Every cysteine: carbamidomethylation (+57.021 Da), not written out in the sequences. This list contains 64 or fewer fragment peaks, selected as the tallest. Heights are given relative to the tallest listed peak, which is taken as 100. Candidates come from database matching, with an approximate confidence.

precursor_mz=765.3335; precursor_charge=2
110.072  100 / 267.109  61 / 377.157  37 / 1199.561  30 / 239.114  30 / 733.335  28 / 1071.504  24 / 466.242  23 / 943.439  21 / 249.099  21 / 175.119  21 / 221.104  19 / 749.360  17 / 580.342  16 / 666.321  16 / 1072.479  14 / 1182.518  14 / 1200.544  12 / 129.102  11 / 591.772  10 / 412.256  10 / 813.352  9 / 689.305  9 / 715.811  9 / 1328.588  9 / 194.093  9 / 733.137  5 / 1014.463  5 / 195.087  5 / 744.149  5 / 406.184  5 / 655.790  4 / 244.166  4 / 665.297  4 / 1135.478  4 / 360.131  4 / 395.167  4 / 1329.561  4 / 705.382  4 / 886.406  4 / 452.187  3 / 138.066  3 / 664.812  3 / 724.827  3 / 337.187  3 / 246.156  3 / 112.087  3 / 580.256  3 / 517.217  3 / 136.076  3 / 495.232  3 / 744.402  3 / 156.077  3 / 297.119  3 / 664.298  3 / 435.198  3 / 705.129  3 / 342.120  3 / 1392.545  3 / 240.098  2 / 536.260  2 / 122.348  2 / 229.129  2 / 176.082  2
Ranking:
1) HEQGAGHM[Oxidation]AEGYAR	99%
Mods: oxidation on M8; Elemental formula: C62H92N22O22S; Mass error: +3.1 ppm; Intensity explained: 65%; Cleavages seen: 8 of 13; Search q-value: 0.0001; Protein match: Acetolactate synthase (NCU07982, V5INN6); Location: 133-146; Protein's organism: Neurospora crassa; Precursor neutral mass: 1528.652 Da; Order not shown by the fragments: H1-E2, A5-H7, A9-E10, G11-Y12
Fragment ions:
110.072  100 immonium H / 267.109  61 b2 / 377.157  37 b3-H2O / 1199.561  30 y12-CH4SO / 239.114  30 a2 / 733.335  28 p-CH4SO 2+ / 1071.504  24 y11-CH4SO / 466.242  23 y4 / 943.439  21 y9-CH4SO / 249.099  21 b2-H2O / 175.119  21 y1 / 221.104  19 none / 749.360  17 y7-CH4SO / 580.342  16 none / 666.321  16 y6 / 1072.479  14 none / 1182.518  14 none / 1200.544  12 none / 129.102  11 none / 591.772  10 none / 412.256  10 none / 813.352  9 y7 / 689.305  9 none / 715.811  9 none / 1328.588  9 none / 194.093  9 none / 733.137  5 none / 1014.463  5 none / 195.087  5 internal GH / 744.149  5 none / 406.184  5 none / 655.790  4 none / 244.166  4 none / 665.297  4 none / 1135.478  4 none / 360.131  4 none / 395.167  4 b3 / 1329.561  4 none / 705.382  4 none / 886.406  4 none / 452.187  3 b4 / 138.066  3 none / 664.812  3 none / 724.827  3 none / 337.187  3 none / 246.156  3 y2 / 112.087  3 immonium R-NH3 / 580.256  3 none / 517.217  3 none / 136.076  3 immonium Y / 495.232  3 none / 744.402  3 none / 156.077  3 none / 297.119  3 none / 664.298  3 none / 435.198  3 none / 705.129  3 none / 342.120  3 none / 1392.545  3 none / 240.098  2 none / 536.260  2 none / 122.348  2 none / 229.129  2 y2-NH3 / 176.082  2 none

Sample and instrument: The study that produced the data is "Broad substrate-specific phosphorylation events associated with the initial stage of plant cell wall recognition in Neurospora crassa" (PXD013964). Source organism: Neurospora crassa. Sample conditions: strain: FGSC 2489; genotype: wild type; medium: Vogel's salts, pre-grown on 2% sucrose; treatment: D-galacturonic acid + L-rhamnose; dose: 1 mM each; time: 2 minute. Digest: trypsin. MS/MS acquired on Q Exactive.